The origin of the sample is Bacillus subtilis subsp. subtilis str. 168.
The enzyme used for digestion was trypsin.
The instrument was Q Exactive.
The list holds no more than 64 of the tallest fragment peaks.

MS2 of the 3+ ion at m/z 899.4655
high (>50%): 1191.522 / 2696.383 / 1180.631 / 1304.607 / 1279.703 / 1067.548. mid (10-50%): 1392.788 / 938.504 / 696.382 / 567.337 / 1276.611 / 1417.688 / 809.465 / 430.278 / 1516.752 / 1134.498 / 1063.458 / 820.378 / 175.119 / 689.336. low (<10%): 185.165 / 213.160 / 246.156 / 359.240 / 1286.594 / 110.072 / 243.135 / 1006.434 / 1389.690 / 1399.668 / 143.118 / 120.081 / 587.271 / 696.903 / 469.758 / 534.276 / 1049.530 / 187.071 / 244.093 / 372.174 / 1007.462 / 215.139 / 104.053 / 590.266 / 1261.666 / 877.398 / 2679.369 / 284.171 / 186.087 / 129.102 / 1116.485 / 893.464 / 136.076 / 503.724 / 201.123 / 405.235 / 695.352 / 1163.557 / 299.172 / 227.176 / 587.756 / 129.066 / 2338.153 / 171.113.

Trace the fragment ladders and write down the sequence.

Since the precursor at m/z 899.4655 has charge 3+, its neutral mass is 2695.375 Da.

We read the y series from the C-terminus, starting from water plus a proton (19.018):
y1 175.119: +156.101 = R
y2 246.156: +71.037 = A
y3 359.240: +113.084 = L/I
y4 430.278: +71.038 = A
y5 567.337: +137.059 = H
y6 696.382: +129.045 = E
y7 809.465: +113.083 = L/I
y8 938.504: +129.039 = E
y9 1067.548: +129.044 = E
y10 1180.631: +113.083 = L/I
y11 1279.703: +99.072 = V
y12 1392.788: +113.085 = L/I
Spacing between the final y ion and MH+: 1303.59 = an open gap

b ions in order from the N-terminus, measured from a proton (1.007):
b? 590.266: +589.259 = an open gap
b? 689.336: +99.070 = V
b? 820.378: +131.042 = M
b? 877.398: +57.020 = G
b? 1006.434: +129.036 = E
b? 1063.458: +57.024 = G
b? 1134.498: +71.040 = A
b? 1191.522: +57.024 = G
b? 1304.607: +113.085 = L/I
b? 1417.688: +113.081 = L/I
b? 1516.752: +99.064 = V
b? 2338.153: +821.401 = an open gap
Gap between the last b ion and the whole peptide (MH+, less water): 340.22 = an open gap

The steps fix {589.259}VMGEGAGLLVLEELEHALAR, where a mass stands for residues that they leave open. Mass does not tell L from I, so L stands for either.

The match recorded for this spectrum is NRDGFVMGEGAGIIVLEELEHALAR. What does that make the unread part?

The gap of 589.259 is NRDGF, calculated 589.261.
Its calculated mass is 2695.375 Da, and the precursor gives 2695.375.

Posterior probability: 98%
Fragment annotation: 104.053 -> imm M, 110.072 -> imm H, 120.081 -> imm F, 129.066 -> internal GA, 143.118 -> internal GI-28, 171.113 -> internal GI, 175.119 -> y1, 185.165 -> internal IV-28, 186.087 -> internal GAG, 187.071 -> internal GE, 213.160 -> internal IV, 215.139 -> internal LE-28, 227.176 -> internal II, 243.135 -> internal LE, 244.093 -> internal GEG, 246.156 -> y2, 284.171 -> y5^2+, 299.172 -> internal GAGI, 359.240 -> y3, 372.174 -> internal LEE, 405.235 -> y7^2+, 430.278 -> y4, 469.758 -> y8^2+, 503.724 -> b9^2+, 534.276 -> y9^2+, 567.337 -> y5, 587.756 -> b12-17^2+, 590.266 -> b5, 689.336 -> b6, 696.382 -> y6, 696.903 -> y12^2+, 809.465 -> y7, 820.378 -> b7, 877.398 -> b8, 893.464 -> parent-18^3+, 938.504 -> y8, 1006.434 -> b9, 1049.530 -> y9-18, 1063.458 -> b10, 1067.548 -> y9, 1116.485 -> b11-18, 1134.498 -> b11, 1180.631 -> y10, 1191.522 -> b12, 1276.611 -> a13, 1279.703 -> y11, 1286.594 -> b13-18, 1304.607 -> b13, 1389.690 -> a14, 1392.788 -> y12, 1399.668 -> b14-18, 1417.688 -> b14, 1516.752 -> b15, 2338.153 -> b22, 2696.383 -> parent